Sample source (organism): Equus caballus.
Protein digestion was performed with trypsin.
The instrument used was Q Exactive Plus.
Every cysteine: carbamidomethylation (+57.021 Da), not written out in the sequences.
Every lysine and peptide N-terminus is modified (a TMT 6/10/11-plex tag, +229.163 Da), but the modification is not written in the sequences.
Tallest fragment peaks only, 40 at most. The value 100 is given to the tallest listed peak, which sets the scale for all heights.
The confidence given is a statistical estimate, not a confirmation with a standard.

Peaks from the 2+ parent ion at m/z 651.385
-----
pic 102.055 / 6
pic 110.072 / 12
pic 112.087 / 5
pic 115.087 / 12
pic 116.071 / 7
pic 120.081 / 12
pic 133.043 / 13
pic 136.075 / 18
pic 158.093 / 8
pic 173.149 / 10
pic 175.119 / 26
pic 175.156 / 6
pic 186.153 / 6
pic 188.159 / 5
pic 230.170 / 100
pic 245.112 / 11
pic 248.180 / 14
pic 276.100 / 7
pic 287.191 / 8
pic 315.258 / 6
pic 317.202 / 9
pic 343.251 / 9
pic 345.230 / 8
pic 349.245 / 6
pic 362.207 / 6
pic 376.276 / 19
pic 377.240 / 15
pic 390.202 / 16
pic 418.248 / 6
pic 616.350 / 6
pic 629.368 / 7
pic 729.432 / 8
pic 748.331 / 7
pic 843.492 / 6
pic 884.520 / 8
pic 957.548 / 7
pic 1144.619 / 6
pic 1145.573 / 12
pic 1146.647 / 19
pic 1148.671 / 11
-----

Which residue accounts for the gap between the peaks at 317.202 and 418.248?
The residue matching the gap of 101.046 is threonine (T), residue mass 101.048.

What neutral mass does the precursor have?
1300.755 Da, obtained as 2 × (m/z − 1.00728).

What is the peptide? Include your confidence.
STPTLVEIGR (99%)

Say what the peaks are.
175.119 y1
884.520 y8
317.202 b1
418.248 b2
616.350 b4
729.432 b5
957.548 b7
158.093 y1-17
102.055 Imm-E
112.087 Imm-R-17
230.170 tag ion

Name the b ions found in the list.
b1, b2, b4, b5 and b7.